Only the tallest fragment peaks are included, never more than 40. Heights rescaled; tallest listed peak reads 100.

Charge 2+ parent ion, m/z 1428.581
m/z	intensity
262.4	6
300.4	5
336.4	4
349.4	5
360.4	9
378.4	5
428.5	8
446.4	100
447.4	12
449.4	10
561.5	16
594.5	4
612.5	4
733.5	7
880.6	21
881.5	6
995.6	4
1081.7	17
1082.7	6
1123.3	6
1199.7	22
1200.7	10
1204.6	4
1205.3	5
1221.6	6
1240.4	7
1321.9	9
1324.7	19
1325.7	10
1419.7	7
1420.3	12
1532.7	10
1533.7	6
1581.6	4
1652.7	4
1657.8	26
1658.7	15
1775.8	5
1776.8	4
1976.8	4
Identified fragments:
- y2, 262.4
- y3, 349.4
- y4, 446.4
- y5, 561.5
- y7, 733.5
- y8, 880.6
- y9, 995.6
- y11, 1199.7
- y14, 1532.7
- y17, 1775.8
- y22++, 1123.3
- y23++, 1204.6
- y24++, 1240.4
- y25++, 1321.9
- b3, 378.4
- b4, 449.4
- b5, 612.5
- b10, 1081.7
- b13, 1324.7
- b16, 1657.8
- b19, 1976.8
- y4-H2O, 428.5
- b3-H2O, 360.4
- b5-H2O, 594.5
- parent-H2O++, 1419.7
- y4 isotope, 447.4
- y8 isotope, 881.5
- b10 isotope, 1082.7
- y11 isotope, 1200.7
- b13 isotope, 1325.7
- y14 isotope, 1533.7
- b16 isotope, 1658.7
- y17 isotope, 1776.8
Interpretation: LTYAYFAGGDAGDAFDGFDFGDDPSDK and a sodium ion in place of a proton (+21.982 Da), position not fixed by the fragments [fairly high, 90%]

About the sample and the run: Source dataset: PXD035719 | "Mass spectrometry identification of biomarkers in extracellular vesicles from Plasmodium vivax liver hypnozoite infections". Digestion was done with trypsin. Note that the data were acquired on Orbitrap Fusion Lumos with HCD fragmentation. Fragments were measured at unit resolution, so match them within 0.5 m/z.